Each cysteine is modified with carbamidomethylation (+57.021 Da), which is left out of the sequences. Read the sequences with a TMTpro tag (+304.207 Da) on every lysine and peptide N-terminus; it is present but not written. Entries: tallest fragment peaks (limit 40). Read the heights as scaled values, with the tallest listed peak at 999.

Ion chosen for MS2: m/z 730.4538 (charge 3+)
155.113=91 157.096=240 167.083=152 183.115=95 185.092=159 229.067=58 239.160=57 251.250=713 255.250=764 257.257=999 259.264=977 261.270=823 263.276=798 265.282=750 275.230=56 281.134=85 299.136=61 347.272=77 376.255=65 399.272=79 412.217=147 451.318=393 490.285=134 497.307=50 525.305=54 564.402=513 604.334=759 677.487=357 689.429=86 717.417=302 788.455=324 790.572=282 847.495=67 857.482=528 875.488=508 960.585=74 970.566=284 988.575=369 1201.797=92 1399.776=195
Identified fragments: y1 +K = 451.318 | y2 +L = 564.402 | y3 +L = 677.487 | y4 +L = 790.572 | y8 = 1201.797 | b1 +A = 376.255 | b3 +GG = 490.285 | b4 +N = 604.334 | b5 +I = 717.417 | b6 +A = 788.455 | b7 +S = 875.488 | b8 +L = 988.575 | b12 = 1399.776 | b7-H2O = 857.482 | b8-H2O = 970.566 | a5 = 689.429 | a7 = 847.495 | internal-PS-CO = 157.096 | internal-PS = 185.092 | internal-PSN = 299.136 | internal-LPSN = 412.217 | internal-PSNLL = 525.305
ID: AGGNIASLPSNLLLLK
Confidence: 0.99
Precursor mass error: -2.0 ppm
Intensity explained: 47%
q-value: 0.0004
Neutral mass: 2188.340 Da
Specificity: one end was not made by the enzyme
Residues the ladder does not order: P9-L12

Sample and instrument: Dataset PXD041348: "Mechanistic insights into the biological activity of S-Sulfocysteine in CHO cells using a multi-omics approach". Sample species: Cricetulus griseus. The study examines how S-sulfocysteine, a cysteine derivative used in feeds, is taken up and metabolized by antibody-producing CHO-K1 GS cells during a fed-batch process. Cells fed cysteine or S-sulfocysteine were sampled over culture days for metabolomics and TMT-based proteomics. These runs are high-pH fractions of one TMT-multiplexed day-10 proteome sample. Recorded for this sample: run type: fraction series; strain: CHO-K1 GS; material: cells; extract: tryptic peptides, high pH reversed-phase fraction; fraction: fraction 4. Protease used: trypsin. The spectra were recorded on timsTOF Pro.